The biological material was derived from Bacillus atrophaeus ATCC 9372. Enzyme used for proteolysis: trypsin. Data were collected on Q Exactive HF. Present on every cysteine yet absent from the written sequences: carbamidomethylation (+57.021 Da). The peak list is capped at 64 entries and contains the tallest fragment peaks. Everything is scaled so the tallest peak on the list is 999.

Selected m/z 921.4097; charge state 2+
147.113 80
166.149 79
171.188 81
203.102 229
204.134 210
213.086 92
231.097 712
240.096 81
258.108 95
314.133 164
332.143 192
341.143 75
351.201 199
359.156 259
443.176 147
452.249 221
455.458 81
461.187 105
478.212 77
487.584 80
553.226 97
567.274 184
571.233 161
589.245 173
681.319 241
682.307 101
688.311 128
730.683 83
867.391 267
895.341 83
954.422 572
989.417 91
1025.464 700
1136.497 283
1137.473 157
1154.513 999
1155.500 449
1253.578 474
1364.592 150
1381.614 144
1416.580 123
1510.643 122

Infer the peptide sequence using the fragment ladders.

Charge 2+ and m/z 921.4097 put the neutral mass of the precursor at 1840.805 Da.

y ladder, starting at 19.018 for water plus a proton, read from the C-terminus:
y1 147.113: +128.095 = K
y2 204.134: +57.021 = G
y3 351.201: +147.067 = F
y4 452.249: +101.048 = T
y5 567.274: +115.025 = D
y6 681.319: +114.045 = N
y7 867.391: +186.072 = W
y8 954.422: +87.031 = S
y9 1025.464: +71.042 = A
y10 1154.513: +129.049 = E
y11 1253.578: +99.065 = V
Last y ion to whole peptide (MH+): 588.23 = a stretch of undetermined residues

b series read N-terminus first; origin at a proton (1.007):
b2 231.097: +230.090 = a gap, perhaps E + T, or M + V
b3 332.143: +101.046 = T
b4 461.187: +129.044 = E
b5 589.245: +128.058 = Q
b6 688.311: +99.066 = V

So far the sequence reads <gap 230.090>TEQVEASWNDTFGK, with masses in place of the unread parts.

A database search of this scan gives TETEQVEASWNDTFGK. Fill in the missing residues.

The gap of 230.090 is TE, calculated 230.090.
The whole peptide comes to 1840.812 Da, against 1840.805 measured.

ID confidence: confident
Fragment matches: 147.113 is y1, 204.134 is y2, 351.201 is y3, 452.249 is y4, 567.274 is y5, 681.319 is y6, 867.391 is y7, 954.422 is y8, 1025.464 is y9, 1154.513 is y10, 1253.578 is y11, 231.097 is b2, 332.143 is b3, 461.187 is b4, 589.245 is b5, 688.311 is b6, 1136.497 is y10-H2O, 1137.473 is y10-NH3, 1364.592 is y12-NH3, 682.307 is y12-H2O++, 213.086 is b2-H2O, 314.133 is b3-H2O, 443.176 is b4-H2O, 571.233 is b5-H2O, 203.102 is a2, 240.096 is EQ-H2O internal, 258.108 is EQ internal, 341.143 is TEQ-H2O internal, 359.156 is TEQ internal